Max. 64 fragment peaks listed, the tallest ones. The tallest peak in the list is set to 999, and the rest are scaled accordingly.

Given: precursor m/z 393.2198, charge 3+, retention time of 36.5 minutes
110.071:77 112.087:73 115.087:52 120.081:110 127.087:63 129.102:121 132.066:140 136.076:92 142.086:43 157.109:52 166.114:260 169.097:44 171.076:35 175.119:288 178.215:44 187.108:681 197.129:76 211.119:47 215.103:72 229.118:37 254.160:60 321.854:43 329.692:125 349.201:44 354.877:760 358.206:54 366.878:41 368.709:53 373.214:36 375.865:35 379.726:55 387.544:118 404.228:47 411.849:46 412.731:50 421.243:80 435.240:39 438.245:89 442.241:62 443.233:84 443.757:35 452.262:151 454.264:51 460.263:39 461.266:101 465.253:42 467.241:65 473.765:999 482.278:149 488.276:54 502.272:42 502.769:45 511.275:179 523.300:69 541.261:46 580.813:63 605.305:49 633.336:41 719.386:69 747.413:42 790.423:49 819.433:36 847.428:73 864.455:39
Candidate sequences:
  DVARYIERR, confident
Modifications: none
Elemental formula: C50H84N18O15
Calculated mass: 1176.6364 Da
Mass error: +1.0 ppm
Explained intensity: 63%
Bond coverage: 7 of 8
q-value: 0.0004
Protein: Alanine aminotransferase 1 (GPT, P24298)
Protein positions: 135-143
Neutral mass: 1176.638 Da
Assigned peaks: 112.087 imm(R-NH3), 136.076 imm(Y), 157.109 y1-H2O, 166.114 y2^2, 175.119 y1, 187.108 a2, 215.103 b2, 321.854 y7^3, 354.877 y8^3, 368.709 y5^2, 387.544 precursor-NH3^3, 438.245 y6-NH3^2, 442.241 b4, 443.233 y3-NH3, 460.263 y3, 473.765 y7-NH3^2, 482.278 y7^2, 502.272 b8^2, 502.769 b8^2 13C, 523.300 y8-NH3^2, 605.305 b5, 719.386 y5-NH3, 819.433 a7, 847.428 b7

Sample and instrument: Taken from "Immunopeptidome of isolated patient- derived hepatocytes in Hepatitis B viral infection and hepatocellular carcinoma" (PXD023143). The analysed material came from Homo sapiens. Sample details: extract: HLA-I bound peptides (immunoprecipitation). Note that the peptides were measured with no protease digestion. Setup: Orbitrap Fusion Lumos, HCD.